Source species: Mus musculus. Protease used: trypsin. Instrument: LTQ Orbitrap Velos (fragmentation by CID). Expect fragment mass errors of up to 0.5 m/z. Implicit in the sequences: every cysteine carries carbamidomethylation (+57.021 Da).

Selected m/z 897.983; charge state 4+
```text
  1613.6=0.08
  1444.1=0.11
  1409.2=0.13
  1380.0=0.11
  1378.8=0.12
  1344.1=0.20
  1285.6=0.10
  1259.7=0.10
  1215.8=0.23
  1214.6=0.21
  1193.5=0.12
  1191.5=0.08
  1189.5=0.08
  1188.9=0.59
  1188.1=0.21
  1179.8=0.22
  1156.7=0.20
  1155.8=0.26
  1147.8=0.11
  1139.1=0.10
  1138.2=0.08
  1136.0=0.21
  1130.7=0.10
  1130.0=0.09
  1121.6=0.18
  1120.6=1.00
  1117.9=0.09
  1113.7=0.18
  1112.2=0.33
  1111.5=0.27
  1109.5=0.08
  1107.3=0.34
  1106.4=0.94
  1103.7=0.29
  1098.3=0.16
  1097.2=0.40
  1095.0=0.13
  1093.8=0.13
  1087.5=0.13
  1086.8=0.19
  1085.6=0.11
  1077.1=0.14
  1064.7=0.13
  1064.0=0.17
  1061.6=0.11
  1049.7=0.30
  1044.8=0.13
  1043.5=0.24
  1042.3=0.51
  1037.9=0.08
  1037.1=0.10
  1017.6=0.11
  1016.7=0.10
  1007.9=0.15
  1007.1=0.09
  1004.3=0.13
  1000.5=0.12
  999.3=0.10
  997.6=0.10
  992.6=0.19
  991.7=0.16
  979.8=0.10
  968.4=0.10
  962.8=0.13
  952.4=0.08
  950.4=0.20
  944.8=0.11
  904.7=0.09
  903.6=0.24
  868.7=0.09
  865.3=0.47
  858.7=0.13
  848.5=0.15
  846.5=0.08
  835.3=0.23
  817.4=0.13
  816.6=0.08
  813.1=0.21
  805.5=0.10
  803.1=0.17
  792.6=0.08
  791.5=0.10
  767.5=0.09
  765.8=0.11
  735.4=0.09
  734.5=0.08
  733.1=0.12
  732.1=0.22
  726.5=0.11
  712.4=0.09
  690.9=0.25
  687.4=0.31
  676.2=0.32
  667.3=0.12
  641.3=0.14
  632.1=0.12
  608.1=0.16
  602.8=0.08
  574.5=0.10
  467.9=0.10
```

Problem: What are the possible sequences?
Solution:
  IASHYYITNDTVQTYNQLLK(+8)PTLSEIELFR(+10) [99%]

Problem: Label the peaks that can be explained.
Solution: 574.5 = y4; 687.4 = y5; 816.6 = y6; 903.6 = y7; 1016.7 = y8; 1214.6 = y10; 676.2 = y11 2+; 991.7 = y16 2+; 1042.3 = y17 2+; 1106.4 = y18 2+; 1155.8 = y19 2+; 735.4 = b6; 848.5 = b7; 1007.1 = b17 2+; 1188.1 = b20 2+; 1097.2 = y18-H2O 2+; 904.7 = y7 M+1

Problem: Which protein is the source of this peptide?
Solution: U5 small nuclear ribonucleoprotein 200 kDa helicase (Snrnp200, Q6P4T2), residues 987 to 1016.

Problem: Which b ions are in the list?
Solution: b6, b7, b17 and b20.

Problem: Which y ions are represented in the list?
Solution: y4, y5, y6, y7, y8, y10, y11, y16, y17, y18 and y19.

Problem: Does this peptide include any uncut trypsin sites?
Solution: None present.